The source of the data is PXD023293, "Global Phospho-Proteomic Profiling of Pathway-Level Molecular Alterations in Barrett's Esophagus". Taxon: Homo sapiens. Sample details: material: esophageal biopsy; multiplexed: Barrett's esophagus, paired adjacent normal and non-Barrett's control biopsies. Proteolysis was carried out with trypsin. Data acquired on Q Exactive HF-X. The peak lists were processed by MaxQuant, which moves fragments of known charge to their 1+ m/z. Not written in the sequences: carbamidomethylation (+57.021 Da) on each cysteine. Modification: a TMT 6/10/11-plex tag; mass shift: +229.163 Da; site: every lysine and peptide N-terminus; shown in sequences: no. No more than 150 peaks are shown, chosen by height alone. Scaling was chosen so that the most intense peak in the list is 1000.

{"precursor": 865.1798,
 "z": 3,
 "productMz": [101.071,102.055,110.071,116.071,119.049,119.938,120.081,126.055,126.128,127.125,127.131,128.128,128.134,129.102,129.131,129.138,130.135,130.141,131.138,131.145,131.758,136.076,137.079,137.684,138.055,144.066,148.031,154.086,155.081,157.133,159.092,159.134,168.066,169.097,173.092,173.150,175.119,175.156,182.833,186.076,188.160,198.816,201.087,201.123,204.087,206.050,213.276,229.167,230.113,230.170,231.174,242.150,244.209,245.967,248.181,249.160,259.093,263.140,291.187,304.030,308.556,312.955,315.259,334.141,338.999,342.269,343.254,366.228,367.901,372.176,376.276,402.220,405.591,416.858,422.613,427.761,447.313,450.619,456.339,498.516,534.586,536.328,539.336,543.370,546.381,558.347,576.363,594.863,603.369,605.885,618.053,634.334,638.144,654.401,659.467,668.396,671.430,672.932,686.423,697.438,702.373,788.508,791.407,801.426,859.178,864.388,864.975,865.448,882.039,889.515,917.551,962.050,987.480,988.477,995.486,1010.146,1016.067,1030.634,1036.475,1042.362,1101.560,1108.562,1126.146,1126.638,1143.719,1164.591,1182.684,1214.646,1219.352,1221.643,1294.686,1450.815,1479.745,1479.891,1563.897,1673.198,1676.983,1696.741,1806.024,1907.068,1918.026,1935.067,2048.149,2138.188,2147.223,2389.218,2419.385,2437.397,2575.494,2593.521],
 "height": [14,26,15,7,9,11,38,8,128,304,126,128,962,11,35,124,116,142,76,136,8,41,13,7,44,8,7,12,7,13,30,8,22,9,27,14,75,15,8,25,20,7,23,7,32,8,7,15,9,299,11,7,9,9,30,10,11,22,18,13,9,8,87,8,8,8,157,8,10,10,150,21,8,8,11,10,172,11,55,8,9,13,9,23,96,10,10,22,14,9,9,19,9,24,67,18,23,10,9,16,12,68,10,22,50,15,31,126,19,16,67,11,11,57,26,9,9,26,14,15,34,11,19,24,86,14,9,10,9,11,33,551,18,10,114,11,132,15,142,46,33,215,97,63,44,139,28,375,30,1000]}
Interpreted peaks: [(101.071, "Q immonium"), (102.055, "E immonium"), (120.081, "F immonium"), (126.128, "tag reporter"), (127.125, "tag reporter"), (127.131, "tag reporter"), (128.128, "tag reporter"), (128.134, "tag reporter"), (129.131, "tag reporter"), (129.138, "tag reporter"), (130.135, "tag reporter"), (130.141, "tag reporter"), (131.138, "tag reporter"), (131.145, "tag reporter"), (201.123, "int LS"), (230.170, "whole tag"), (231.174, "whole tag M+1"), (259.093, "int EE"), (315.259, "a1"), (343.254, "b1"), (372.176, "int LEE"), (376.276, "y1"), (447.313, "y2"), (456.339, "b2"), (543.370, "b3"), (546.381, "y3"), (594.863, "b6^2"), (654.401, "b4-NH3"), (659.467, "y4"), (668.396, "b7^2"), (671.430, "b4"), (788.508, "y5"), (859.178, "precursor-H2O^3"), (882.039, "y11^2"), (917.551, "y6"), (962.050, "y12^2"), (1016.067, "b13-NH3^2"), (1030.634, "y7"), (1126.146, "y15^2"), (1126.638, "y15^2 M+1"), (1143.719, "y8"), (1450.815, "b8"), (1563.897, "b9"), (1676.983, "b10"), (1806.024, "b11"), (1907.068, "a12"), (1918.026, "b12-NH3"), (1935.067, "b12"), (2048.149, "b13"), (2138.188, "y14"), (2147.223, "b14"), (2593.521, "precursor")]
Candidate peptides:
1) LLSQCKFDLLEELVAK (near certain, 99%)
Mods: only the fixed ones; Theoretical neutral mass: 2592.5169 Da; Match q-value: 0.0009; Protein match: m-AAA protease-interacting protein 1, mitochondrial (MAIP1, Q8WWC4); Location: 158-173; Measured neutral mass: 2592.518 Da; Stretches of unproven order: none